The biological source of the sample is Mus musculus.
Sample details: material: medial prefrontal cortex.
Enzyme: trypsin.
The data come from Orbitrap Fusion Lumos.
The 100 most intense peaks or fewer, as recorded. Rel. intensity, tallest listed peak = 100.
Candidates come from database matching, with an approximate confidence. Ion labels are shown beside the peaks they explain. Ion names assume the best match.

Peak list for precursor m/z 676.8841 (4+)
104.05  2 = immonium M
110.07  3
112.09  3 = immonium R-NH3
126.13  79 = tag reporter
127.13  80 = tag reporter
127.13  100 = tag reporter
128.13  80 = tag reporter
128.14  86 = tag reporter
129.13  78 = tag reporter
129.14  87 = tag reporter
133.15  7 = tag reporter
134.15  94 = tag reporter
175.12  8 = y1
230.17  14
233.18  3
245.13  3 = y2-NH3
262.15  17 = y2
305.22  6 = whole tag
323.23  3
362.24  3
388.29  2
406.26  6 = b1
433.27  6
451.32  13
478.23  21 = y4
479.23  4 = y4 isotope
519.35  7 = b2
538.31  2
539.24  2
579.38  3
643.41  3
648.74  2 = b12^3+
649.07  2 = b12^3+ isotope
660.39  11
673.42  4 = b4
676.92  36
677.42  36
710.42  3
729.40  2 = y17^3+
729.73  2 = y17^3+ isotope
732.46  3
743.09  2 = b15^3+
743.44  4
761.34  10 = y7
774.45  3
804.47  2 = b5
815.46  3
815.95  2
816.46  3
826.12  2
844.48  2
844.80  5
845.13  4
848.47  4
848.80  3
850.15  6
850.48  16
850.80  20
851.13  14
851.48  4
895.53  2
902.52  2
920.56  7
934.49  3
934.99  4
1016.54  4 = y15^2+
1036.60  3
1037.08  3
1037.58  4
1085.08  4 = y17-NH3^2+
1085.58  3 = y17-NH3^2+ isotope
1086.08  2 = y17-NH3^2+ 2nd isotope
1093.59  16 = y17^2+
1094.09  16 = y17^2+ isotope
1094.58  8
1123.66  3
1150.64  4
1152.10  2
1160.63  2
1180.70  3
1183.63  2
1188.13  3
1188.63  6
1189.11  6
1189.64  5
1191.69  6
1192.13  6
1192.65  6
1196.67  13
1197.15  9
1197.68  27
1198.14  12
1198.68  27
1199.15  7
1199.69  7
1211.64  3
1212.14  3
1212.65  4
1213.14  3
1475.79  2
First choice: (+304.21)-TLPGMNRPIQVK(+304.21)PADSESR
Est. probability: 99%
Explained intensity: 65%; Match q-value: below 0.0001; Measured neutral mass: 2703.507 Da